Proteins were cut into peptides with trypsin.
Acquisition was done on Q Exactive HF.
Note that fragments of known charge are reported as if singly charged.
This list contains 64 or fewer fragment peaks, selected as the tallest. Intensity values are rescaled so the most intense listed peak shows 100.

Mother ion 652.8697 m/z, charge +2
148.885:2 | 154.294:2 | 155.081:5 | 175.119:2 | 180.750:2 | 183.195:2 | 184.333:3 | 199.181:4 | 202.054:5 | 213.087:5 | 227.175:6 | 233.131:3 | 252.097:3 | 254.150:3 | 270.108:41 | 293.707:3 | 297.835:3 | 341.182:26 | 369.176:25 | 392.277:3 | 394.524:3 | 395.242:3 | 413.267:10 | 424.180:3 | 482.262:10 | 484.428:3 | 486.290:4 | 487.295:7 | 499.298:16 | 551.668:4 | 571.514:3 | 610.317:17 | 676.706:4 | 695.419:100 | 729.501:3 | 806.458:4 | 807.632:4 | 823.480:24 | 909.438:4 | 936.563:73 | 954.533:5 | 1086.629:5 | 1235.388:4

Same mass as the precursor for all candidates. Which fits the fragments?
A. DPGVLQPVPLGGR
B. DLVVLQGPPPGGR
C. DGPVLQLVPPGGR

Answer: A

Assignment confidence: 0.99
Assigned peaks: [(155.081, "internal PG"), (175.119, "y1"), (213.087, "b2"), (252.097, "b3-18"), (254.150, "internal PGV"), (270.108, "b3"), (341.182, "a4"), (369.176, "b4"), (482.262, "b5"), (499.298, "y5"), (610.317, "b6"), (695.419, "y7"), (806.458, "y8-17"), (823.480, "y8"), (936.563, "y9")]